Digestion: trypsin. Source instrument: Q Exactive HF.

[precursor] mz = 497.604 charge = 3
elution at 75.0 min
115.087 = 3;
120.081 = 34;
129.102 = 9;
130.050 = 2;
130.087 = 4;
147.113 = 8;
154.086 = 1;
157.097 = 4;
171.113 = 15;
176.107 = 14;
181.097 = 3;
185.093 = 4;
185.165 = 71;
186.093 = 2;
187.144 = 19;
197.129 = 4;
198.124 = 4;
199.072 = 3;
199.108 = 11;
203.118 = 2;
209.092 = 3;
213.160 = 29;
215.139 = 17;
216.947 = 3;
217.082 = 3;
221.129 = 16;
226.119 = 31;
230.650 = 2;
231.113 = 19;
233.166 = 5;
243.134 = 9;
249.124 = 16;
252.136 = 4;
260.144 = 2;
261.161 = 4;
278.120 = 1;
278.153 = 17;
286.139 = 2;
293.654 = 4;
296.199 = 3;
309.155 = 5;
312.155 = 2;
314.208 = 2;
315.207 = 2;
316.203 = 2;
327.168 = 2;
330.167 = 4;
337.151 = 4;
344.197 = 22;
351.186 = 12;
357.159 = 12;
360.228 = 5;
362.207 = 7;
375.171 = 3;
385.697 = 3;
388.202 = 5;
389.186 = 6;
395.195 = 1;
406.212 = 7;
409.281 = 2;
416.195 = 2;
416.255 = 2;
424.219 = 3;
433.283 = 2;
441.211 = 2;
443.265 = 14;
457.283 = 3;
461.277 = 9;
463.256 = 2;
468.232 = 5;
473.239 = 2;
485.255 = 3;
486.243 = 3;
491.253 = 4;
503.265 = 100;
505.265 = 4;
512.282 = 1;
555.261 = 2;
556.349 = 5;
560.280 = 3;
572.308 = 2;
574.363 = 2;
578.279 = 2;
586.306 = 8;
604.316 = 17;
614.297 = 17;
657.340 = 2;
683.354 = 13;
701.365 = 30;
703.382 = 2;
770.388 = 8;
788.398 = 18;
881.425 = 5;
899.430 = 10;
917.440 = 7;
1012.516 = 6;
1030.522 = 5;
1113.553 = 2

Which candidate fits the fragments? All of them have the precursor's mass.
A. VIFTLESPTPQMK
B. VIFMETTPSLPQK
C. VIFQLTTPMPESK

A, that is, VIFTLESPTPQMK. Match counts for b and y ions: 15 for A, 3 for B and 4 for C.

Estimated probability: 0.99
Annotation: 120.08 [F immonium] | 129.10 [y1-H2O] | 130.09 [y1-NH3] | 147.11 [y1] | 157.10 [int SP-CO] | 171.11 [int PT-CO] | 181.10 [int PT-H2O] | 185.09 [int SP] | 185.17 [a2] | 187.14 [int TL-CO] | 197.13 [int TL-H2O] | 198.12 [int PQ-CO] | 199.07 [int ES-H2O] | 199.11 [int PT] | 213.16 [b2] | 215.14 [int TL] | 217.08 [int ES] | 221.13 [int FT-CO] | 226.12 [int PQ] | 231.11 [int FT-H2O] | 233.17 [int IF-CO] | 243.13 [int LE] | 249.12 [int FT] | 252.14 [y4²⁺] | 260.14 [y2-H2O] | 261.16 [int IF] | 278.15 [y2] | 286.14 [int SPT] | 293.65 [y5-H2O²⁺] | 309.16 [int TPQ-H2O] | 312.16 [int LES-H2O] | 327.17 [int TPQ] | 330.17 [int LES] | 344.20 [int IFT-H2O] | 351.19 [y6²⁺] | 357.16 [int PQM] | 360.23 [b3] | 362.21 [int IFT] | 385.70 [y7-H2O²⁺] | 388.20 [y3-H2O] | 389.19 [y3-NH3] | 406.21 [y3] | 424.22 [int PTPQ] | 433.28 [a4] | 443.27 [b4-H2O] | 461.28 [b4] | 485.26 [y4-H2O] | 486.24 [y4-NH3] | 491.25 [int FTLE] | 503.27 [y4] | 555.26 [int PTPQM] | 556.35 [b5-H2O] | 574.36 [b5] | 586.31 [y5-H2O] | 604.32 [y5] | 683.35 [y6-H2O] | 701.37 [y6] | 770.39 [y7-H2O] | 788.40 [y7] | 899.43 [y8-H2O] | 917.44 [y8] | 1012.52 [y9-H2O] | 1030.52 [y9] | 1113.55 [y10-H2O]